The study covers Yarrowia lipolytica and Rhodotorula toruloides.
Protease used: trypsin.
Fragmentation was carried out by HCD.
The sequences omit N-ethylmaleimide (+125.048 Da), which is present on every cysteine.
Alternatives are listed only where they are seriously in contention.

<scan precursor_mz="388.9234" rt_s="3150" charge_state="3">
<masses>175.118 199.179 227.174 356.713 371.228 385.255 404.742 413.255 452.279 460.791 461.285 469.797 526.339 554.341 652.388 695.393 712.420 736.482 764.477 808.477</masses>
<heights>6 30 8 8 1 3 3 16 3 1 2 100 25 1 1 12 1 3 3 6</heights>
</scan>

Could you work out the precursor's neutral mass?
1163.748 Da. Working: subtract the proton mass 1.00728 from the m/z, then multiply by 3.

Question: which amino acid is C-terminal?
Residue: arginine (R).

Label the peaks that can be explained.
y1 at 175.118, y3 at 385.255, y6 at 712.420, y6^2 at 356.713, y7^2 at 413.255, y8^2 at 469.797, y9^2 at 526.339, b2 at 227.174, y6-NH3 at 695.393, y7-NH3 at 808.477, y7-NH3^2 at 404.742, y8-NH3^2 at 461.285, a2 at 199.179

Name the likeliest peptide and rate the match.
1. LILLGNRPIR (confidence 99%)

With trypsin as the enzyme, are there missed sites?
None present.

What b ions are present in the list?
b2.

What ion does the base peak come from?
Ion y8^2 is the peak at m/z 469.797: the last 8 residues (LLGNRPIR), charge 2+.